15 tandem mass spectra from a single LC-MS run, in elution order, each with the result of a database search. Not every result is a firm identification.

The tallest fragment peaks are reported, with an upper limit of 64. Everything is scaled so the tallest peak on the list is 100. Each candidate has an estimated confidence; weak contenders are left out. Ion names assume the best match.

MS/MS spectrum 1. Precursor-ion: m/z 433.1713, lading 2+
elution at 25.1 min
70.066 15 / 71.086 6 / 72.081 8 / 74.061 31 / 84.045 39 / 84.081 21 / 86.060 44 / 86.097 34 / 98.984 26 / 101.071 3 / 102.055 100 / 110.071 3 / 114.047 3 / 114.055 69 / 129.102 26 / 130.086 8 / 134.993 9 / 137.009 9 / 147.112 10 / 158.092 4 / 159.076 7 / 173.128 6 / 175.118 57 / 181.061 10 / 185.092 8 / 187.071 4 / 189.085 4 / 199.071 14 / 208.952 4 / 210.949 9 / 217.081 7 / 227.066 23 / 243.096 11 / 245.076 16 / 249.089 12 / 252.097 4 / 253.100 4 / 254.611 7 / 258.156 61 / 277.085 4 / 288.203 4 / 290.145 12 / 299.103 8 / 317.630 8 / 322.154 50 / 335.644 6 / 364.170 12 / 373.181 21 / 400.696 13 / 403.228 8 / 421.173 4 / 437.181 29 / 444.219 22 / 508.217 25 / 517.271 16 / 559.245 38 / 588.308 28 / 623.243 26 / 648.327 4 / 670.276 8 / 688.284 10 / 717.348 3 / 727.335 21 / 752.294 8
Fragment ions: 175.118 -> y1+ +R; 322.154 -> y2+ +M(ox); 437.181 -> y3+ +D; 508.217 -> y4+ +A; 254.611 -> y4++; 623.243 -> y5+ +D; 752.294 -> y6+ +E; 114.055 -> b1+ +(ac)-A; 243.096 -> b2+ +E; 158.092 -> y1-NH3+; 258.156 -> y2-CH4SO+; 373.181 -> y3-CH4SO+; 444.219 -> y4-CH4SO+; 559.245 -> y5-CH4SO+; 688.284 -> y6-CH4SO+; 86.060 -> a1+; 84.045 -> immonium E-H2O; 102.055 -> immonium E
Potential peptides:
1. (ac)-AEDADM(ox)R, firm, 99%
Precursor mass error: -0.3 ppm
Explained intensity: 55%
Cleavages seen: 6 of 6
Order taken from the database: none

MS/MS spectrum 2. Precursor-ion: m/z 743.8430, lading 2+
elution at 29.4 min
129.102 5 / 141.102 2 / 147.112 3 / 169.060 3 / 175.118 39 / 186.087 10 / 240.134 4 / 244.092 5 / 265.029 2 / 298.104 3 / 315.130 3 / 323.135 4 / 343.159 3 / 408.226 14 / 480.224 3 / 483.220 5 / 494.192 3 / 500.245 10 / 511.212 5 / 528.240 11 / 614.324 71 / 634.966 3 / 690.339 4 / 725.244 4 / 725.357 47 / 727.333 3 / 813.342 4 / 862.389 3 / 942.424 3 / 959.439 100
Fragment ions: 147.112 -> y1+ +K; 690.339 -> y6+; 862.389 -> y8+ +GD; 959.439 -> y9+ +P; 480.224 -> y9++; 186.087 -> b2+ +GQ; 315.130 -> b3+ +E; 528.240 -> b5+ +NV; 129.102 -> y1-H2O+; 169.060 -> b2-NH3+; 298.104 -> b3-NH3+; 511.212 -> b5-NH3+; 500.245 -> a5+; 343.159 -> internal-ENV
Potential peptides:
1. GQENVPGDSQQEAK, good, 90%
Precursor mass error: +1.3 ppm
Explained intensity: 44%
Cleavages seen: 6 of 13
Order taken from the database: G1-Q2, N4-V5, G7-D8, S9-A13

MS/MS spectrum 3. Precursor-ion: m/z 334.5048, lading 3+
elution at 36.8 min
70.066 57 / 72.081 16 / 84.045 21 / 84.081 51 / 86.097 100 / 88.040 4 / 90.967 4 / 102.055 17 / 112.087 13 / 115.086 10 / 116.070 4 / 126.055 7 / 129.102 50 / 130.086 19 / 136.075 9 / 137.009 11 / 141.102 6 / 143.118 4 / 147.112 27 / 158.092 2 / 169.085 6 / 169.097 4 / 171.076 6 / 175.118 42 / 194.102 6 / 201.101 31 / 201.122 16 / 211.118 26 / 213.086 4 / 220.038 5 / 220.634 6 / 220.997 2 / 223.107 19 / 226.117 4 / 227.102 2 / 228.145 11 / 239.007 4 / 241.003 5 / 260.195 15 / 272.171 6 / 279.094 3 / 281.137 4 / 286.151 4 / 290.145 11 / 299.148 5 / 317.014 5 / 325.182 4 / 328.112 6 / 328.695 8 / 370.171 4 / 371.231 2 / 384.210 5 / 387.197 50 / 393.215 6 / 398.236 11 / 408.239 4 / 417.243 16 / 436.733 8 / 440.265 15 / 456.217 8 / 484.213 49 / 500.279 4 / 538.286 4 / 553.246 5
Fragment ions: 175.118 -> y1+ +R; 290.145 -> y2+ +D; 387.197 -> y3+ +P; 194.102 -> y3++; 500.279 -> y4+ +L; 328.695 -> y5++ +R; 393.215 -> y6++ +E; 436.733 -> y7++ +S; 158.092 -> y1-NH3+; 370.171 -> y3-NH3+; 384.210 -> y6-H2O++; 328.112 -> b3-H2O+; 484.213 -> b4-H2O+; 102.055 -> a1+; 213.086 -> internal-PD; 286.151 -> internal-ER; 70.066 -> immonium P; 84.045 -> immonium E-H2O; 86.097 -> immonium L/I; 88.040 -> immonium D; 112.087 -> immonium R-NH3
Potential peptides:
1. ESERLPDR, firm, 99%
Precursor mass error: -1.2 ppm
Explained intensity: 47%
Cleavages seen: 7 of 7
Order taken from the database: none

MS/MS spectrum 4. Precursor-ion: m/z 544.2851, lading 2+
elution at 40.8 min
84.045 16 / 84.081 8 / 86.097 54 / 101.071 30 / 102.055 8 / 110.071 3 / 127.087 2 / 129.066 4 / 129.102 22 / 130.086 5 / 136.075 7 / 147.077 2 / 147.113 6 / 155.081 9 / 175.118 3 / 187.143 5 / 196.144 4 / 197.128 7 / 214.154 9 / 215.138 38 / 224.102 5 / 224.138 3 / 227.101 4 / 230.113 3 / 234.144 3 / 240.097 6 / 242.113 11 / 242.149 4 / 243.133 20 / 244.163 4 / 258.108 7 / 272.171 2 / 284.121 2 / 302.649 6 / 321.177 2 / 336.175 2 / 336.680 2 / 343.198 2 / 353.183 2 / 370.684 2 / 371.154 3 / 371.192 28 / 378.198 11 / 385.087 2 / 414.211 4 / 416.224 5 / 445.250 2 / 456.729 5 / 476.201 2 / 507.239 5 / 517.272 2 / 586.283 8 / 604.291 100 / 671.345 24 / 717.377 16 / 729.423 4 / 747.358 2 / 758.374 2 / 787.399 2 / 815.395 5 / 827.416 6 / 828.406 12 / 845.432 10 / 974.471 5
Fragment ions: 147.113 -> y1+ +K; 234.144 -> y2+ +S; 321.177 -> y3+ +S; 378.198 -> y4+ +G; 507.239 -> y5+ +E; 604.291 -> y6+ +P; 302.649 -> y6++; 717.377 -> y7+ +I; 845.432 -> y8+ +Q; 974.471 -> y9+ +E; 243.133 -> b2+ +LE; 371.192 -> b3+ +Q; 129.102 -> y1-H2O+; 130.086 -> y1-NH3+; 586.283 -> y6-H2O+; 827.416 -> y8-H2O+; 828.406 -> y8-NH3+; 414.211 -> y8-H2O++; 353.183 -> b3-H2O+; 215.138 -> a2+; 343.198 -> a3+; 214.154 -> internal-QI-CO; 227.101 -> internal-PE; 230.113 -> internal-EQ-CO; 240.097 -> internal-EQ-H2O; 242.149 -> internal-QI; 258.108 -> internal-EQ; 284.121 -> internal-PEG; 371.154 -> internal-PEGS; 84.045 -> immonium E-H2O; 84.081 -> immonium K-NH3; 86.097 -> immonium L/I; 101.071 -> immonium Q; 102.055 -> immonium E
Potential peptides:
1. LEQIPEGSSK, firm, 99%
Precursor mass error: -0.1 ppm
Explained intensity: 78%
Cleavages seen: 9 of 9
From protein: Microtubule-associated protein (Map4, A0A8I5ZRQ1)
Residues: 427-436
Order taken from the database: none

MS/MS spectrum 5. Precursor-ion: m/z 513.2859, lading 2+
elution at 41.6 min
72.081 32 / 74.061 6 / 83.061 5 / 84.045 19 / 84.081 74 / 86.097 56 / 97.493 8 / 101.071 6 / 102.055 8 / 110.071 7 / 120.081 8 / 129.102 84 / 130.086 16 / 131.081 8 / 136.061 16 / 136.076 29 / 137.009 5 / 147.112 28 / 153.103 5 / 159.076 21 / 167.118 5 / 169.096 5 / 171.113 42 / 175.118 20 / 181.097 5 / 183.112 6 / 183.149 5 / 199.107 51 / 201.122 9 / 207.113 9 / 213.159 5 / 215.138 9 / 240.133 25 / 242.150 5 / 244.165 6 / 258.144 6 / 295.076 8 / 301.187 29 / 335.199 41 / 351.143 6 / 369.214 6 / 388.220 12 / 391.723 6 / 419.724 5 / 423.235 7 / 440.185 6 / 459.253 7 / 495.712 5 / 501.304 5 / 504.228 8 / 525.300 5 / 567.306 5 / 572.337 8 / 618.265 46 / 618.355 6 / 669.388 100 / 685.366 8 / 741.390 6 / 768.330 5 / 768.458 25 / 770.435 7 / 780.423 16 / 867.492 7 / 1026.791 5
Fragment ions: 147.112 -> y1+ +K; 301.187 -> y3+ +PG; 388.220 -> y4+ +S; 459.253 -> y5+ +A; 572.337 -> y6+ +L; 669.388 -> y7+ +P; 335.199 -> y7++; 770.435 -> y8+ +T; 867.492 -> y9+ +P; 159.076 -> b2+ +AS; 567.306 -> b6+; 129.102 -> y1-H2O+; 130.086 -> y1-NH3+; 131.081 -> a2+; 369.214 -> internal-PLAS; 74.061 -> immonium T; 84.081 -> immonium K-NH3; 86.097 -> immonium L/I
Potential peptides:
1. ASPTPLASPGK, firm, 99%
Precursor mass error: +1.9 ppm
Explained intensity: 49%
Cleavages seen: 8 of 10
From protein: Rab11 family-interacting protein 5 (RAB11FIP5, F7AFF0)
Residues: 527-537
Order taken from the database: A1-S2, P9-G10

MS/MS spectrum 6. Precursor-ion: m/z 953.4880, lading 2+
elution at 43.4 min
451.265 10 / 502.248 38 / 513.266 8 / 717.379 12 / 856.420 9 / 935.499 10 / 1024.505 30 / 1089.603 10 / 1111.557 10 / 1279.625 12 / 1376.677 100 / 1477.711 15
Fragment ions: 856.420 -> y7+; 1024.505 -> y9+ +PA; 1111.557 -> y10+ +S; 1279.625 -> y12+ +PA; 1376.677 -> y13+ +P; 1477.711 -> y14+ +T; 513.266 -> b5-NH3+
Potential peptides:
1. AKTQTPPASPAPQPTEER, good, 90%
Precursor mass error: +1.2 ppm
Explained intensity: 70%
Cleavages seen: 6 of 17
From protein: Src substrate cortactin (CTTN, A0A1D5RDP4)
Residues: 413-430
Order taken from the database: A1-Q4, P7-A8, P10-A11, P12-R18

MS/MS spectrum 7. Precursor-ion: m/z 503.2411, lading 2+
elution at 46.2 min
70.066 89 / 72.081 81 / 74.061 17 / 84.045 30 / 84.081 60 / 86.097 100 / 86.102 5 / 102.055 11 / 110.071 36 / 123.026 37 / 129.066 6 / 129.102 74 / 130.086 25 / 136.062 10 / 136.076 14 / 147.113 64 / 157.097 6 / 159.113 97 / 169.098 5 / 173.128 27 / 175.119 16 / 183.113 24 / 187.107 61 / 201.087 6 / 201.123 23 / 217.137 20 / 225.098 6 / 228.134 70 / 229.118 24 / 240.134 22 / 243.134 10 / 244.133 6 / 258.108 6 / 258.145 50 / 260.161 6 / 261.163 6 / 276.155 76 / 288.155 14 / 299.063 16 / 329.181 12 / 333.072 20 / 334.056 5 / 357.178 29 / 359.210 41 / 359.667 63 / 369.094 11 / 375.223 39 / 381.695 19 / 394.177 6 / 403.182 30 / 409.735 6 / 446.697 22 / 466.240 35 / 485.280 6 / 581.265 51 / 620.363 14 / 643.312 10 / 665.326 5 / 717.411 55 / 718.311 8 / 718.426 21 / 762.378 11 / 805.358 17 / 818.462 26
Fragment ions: 175.119 -> y1+ +R; 466.240 -> y4+ +FSG; 581.265 -> y5+ +D; 359.667 -> y6++ +H; 805.358 -> y7+ +S; 403.182 -> y7++; 446.697 -> y8++ +S; 201.123 -> b2+ +LS; 288.155 -> b3+ +S; 394.177 -> y7-H2O++; 183.113 -> b2-H2O+; 173.128 -> a2+; 260.161 -> a3+; 86.097 -> immonium L/I; 110.071 -> immonium H
Potential peptides:
1. LSSHDFSGR, firm, 99%
Precursor mass error: +0.1 ppm
Explained intensity: 26%
Cleavages seen: 6 of 8
Order taken from the database: F6-G8

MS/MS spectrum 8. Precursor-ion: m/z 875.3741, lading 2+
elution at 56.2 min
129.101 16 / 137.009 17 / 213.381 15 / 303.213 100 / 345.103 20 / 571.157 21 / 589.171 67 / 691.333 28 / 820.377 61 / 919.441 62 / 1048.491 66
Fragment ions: 303.213 -> y2+ +KR; 691.333 -> y6+; 820.377 -> y7+ +E; 919.441 -> y8+ +V; 1048.491 -> y9+ +E; 589.171 -> b5+; 571.157 -> b5-H2O+; 345.103 -> internal-DND
Potential peptides:
1. (ac)-SDNDDIEVESDADKR, good, 90%
Precursor mass error: -0.0 ppm
Explained intensity: 90%
Cleavages seen: 6 of 14
Order taken from the database: S1-D5, S10-D13, K14-R15

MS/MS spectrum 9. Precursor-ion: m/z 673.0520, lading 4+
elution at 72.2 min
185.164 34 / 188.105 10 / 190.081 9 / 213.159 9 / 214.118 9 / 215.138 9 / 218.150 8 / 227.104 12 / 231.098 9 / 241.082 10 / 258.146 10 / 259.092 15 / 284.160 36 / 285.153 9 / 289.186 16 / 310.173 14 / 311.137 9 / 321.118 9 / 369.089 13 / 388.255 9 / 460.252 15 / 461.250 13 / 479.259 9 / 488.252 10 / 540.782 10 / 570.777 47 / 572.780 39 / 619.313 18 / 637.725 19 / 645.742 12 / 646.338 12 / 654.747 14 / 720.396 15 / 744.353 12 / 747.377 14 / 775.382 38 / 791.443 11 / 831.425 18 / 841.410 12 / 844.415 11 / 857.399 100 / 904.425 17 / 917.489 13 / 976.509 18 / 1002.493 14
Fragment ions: 218.150 -> y2+ +AK; 289.186 -> y3+ +A; 388.255 -> y4+ +V; 646.338 -> y6+ +EE; 775.382 -> y7+ +E; 904.425 -> y8+ +E; 259.092 -> b2+ +EE; 241.082 -> b2-H2O+; 231.098 -> a2+
Potential peptides:
1. EEKEEAAEEKGEEPEAEEEEVAAK, good, 90%
Precursor mass error: +0.6 ppm
Explained intensity: 17%
Cleavages seen: 7 of 23
Order taken from the database: K3-A16, A23-K24

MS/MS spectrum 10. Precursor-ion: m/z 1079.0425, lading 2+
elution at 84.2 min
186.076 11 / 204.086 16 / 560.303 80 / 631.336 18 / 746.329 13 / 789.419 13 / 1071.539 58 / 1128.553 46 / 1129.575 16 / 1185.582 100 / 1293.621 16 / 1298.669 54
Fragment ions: 560.303 -> y6+; 631.336 -> y7+ +A; 1071.539 -> y13+; 1128.553 -> y14+ +G; 1185.582 -> y15+ +G; 1298.669 -> y16+ +L; 746.329 -> b8+
Potential peptides:
1. ISASGSENLLGGPGGASAAPTAGSK, good, 90%
Precursor mass error: -0.2 ppm
Explained intensity: 83%
Cleavages seen: 7 of 24
Order taken from the database: I1-N8, P13-A18, P20-K25

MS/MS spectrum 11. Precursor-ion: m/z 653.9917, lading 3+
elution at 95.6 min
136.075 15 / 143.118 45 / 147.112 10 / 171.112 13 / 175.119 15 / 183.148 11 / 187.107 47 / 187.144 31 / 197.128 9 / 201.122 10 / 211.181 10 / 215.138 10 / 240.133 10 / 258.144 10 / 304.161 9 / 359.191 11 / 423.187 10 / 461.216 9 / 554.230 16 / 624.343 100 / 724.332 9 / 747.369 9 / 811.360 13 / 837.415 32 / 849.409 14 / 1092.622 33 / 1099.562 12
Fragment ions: 147.112 -> y1+ +K; 423.187 -> y3+ +M(ox)E; 554.230 -> y4+ +M; 724.332 -> y6+ +AV; 811.360 -> y7+ +S; 171.112 -> b2+ +GI; 258.144 -> b3+ +S; 837.415 -> b8+; 359.191 -> y3-CH4SO+; 747.369 -> y7-CH4SO+; 240.133 -> b3-H2O+; 143.118 -> a2+
Potential peptides:
1. GISLSHQNLAQSAVMM(ox)EK, fair, 80%
2. GISLSHQNLAQSAVM(ox)MEK, speculative, 10%
Too few site-determining ions to place the modification firmly.
From protein: CRACD like (CRACDL, A0A1D5Q703)
Residues: 1001-1018

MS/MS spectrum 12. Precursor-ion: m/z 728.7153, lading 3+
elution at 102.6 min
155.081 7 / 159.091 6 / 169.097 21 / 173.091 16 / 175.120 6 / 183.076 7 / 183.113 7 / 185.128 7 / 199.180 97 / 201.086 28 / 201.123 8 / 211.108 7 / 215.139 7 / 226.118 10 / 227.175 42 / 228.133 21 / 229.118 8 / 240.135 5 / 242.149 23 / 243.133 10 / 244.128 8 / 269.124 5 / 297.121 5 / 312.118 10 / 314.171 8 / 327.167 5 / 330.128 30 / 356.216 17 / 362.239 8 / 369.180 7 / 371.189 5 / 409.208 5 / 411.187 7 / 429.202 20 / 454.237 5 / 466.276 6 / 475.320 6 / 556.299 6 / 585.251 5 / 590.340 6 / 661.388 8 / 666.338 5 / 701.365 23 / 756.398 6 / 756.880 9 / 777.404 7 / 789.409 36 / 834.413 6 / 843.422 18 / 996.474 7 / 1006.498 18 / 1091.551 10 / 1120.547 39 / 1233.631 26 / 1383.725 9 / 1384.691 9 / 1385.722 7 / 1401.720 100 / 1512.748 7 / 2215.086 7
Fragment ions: 362.239 -> y3+ +SKK; 475.320 -> y4+ +L; 661.388 -> y6+ +AD; 1006.498 -> y9+ +TED; 1120.547 -> y10+ +N; 1233.631 -> y11+ +I; 1401.720 -> y13+ +PA; 701.365 -> y13++; 227.175 -> b2+ +LL; 356.216 -> b3+ +E; 556.299 -> b5+ +AE; 1383.725 -> y13-H2O+; 1384.691 -> y13-NH3+; 1512.748 -> y14-NH3+; 756.398 -> y14-H2O++; 756.880 -> y14-NH3++; 199.180 -> a2+; 169.097 -> internal-PA; 173.091 -> internal-EA-CO; 183.076 -> internal-EA-H2O; 183.113 -> internal-LS-H2O; 185.128 -> internal-AI; 201.086 -> internal-EA; 201.123 -> internal-LS; 211.108 -> internal-EV-H2O; 215.139 -> internal-LE-CO; 226.118 -> internal-QP; 228.133 -> internal-VQ; 229.118 -> internal-EV; 243.133 -> internal-LE; 312.118 -> internal-EAE-H2O; 314.171 -> internal-LEA; 330.128 -> internal-EAE
Potential peptides:
1. LLEAEVQPAINTEDADLSKK, firm, 99%
Precursor mass error: -3.7 ppm
Explained intensity: 73%
Cleavages seen: 10 of 19
Order taken from the database: A4-E5, V6-Q7, P8-A9, T12-D14, A15-D16, S18-K20

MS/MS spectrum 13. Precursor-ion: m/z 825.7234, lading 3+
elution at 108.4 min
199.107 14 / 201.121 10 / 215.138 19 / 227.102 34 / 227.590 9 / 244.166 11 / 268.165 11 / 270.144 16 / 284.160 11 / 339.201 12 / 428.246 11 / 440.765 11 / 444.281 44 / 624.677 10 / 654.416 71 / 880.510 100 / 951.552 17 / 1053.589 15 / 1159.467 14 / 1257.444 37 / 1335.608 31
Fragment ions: 444.281 -> y4+; 654.416 -> y6+ +PL; 880.510 -> y8+ +PE; 440.765 -> y8++; 951.552 -> y9+ +A; 1257.444 -> b11+; 1159.467 -> b11-H3PO4+; 199.107 -> internal-PT; 201.121 -> internal-SL; 227.102 -> internal-PE; 268.165 -> internal-PGL; 339.201 -> internal-PGLA
Potential peptides:
1. KGSS(ph)EESLDEDPGLAPEPLPTVK, speculative, 20%
2. KGSSEES(ph)LDEDPGLAPEPLPTVK, speculative, 20%
3. KGS(ph)SEESLDEDPGLAPEPLPTVK, speculative, 15%
Too few site-determining ions to place the modification firmly.

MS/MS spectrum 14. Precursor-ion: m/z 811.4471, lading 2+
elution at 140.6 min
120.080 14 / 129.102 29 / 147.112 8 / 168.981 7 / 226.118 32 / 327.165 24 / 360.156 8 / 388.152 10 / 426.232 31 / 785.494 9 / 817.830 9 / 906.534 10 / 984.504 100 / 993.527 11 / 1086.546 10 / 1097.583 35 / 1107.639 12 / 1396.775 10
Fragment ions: 984.504 -> y9+; 1097.583 -> y10+ +L; 1396.775 -> y13+ +TVV; 226.118 -> b2+ +PQ; 327.165 -> b3+ +T; 426.232 -> b4+ +V; 120.080 -> immonium F
Potential peptides:
1. PQTVVLPGPAPWGFR, good, 90%
Precursor mass error: +1.2 ppm
Explained intensity: 67%
Cleavages seen: 5 of 14
From protein: PDZ and LIM domain protein 3 (PDLIM3, A0A1D5RF04)
Residues: 2-16
Order taken from the database: P1-Q2, P7-R15

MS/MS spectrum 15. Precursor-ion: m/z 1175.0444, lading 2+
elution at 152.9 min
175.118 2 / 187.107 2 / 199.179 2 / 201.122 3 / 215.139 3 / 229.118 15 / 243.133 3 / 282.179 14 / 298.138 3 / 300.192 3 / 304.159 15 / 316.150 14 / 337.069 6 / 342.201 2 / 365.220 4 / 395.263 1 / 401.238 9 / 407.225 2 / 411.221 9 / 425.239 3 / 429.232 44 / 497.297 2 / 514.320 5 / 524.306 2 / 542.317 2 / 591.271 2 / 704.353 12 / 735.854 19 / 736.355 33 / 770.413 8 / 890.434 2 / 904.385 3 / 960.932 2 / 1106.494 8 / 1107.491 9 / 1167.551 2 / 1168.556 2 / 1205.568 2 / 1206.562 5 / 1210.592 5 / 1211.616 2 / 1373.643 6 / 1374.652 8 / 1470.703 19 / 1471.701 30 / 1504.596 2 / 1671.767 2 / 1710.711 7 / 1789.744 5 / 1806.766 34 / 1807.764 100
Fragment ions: 175.118 -> y1+ +R; 304.159 -> y2+ +E; 591.271 -> y5+ +ATD; 704.353 -> y6+ +L; 890.434 -> y8+ +AD; 1710.711 -> y15+; 1807.764 -> y16+ +P; 904.385 -> y16++; 960.932 -> y17++ +I; 201.122 -> b2+ +LS; 300.192 -> b3+ +V; 429.232 -> b4+ +E; 542.317 -> b5+ +I; 1789.744 -> y16-H2O+; 282.179 -> b3-H2O+; 411.221 -> b4-H2O+; 524.306 -> b5-H2O+; 401.238 -> a4+; 514.320 -> a5+; 187.107 -> internal-SV; 215.139 -> internal-EI-CO; 229.118 -> internal-VE; 243.133 -> internal-EI; 298.138 -> internal-SVE-H2O; 316.150 -> internal-SVE; 342.201 -> internal-VEI; 365.220 -> internal-PPAV
Potential peptides:
1. LSVEIPC(cam)PPAVS(ph)EADLATDER, good, 90%
Precursor mass error: +5.8 ppm
Explained intensity: 57%
Cleavages seen: 10 of 20
Order taken from the database: L1-S2, C7-E13, A14-D15, A17-D19

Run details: Species in the dataset: Macaca mulatta and Rattus norvegicus. Enzyme used for proteolysis: trypsin. Mass spectrometer used: Q Exactive.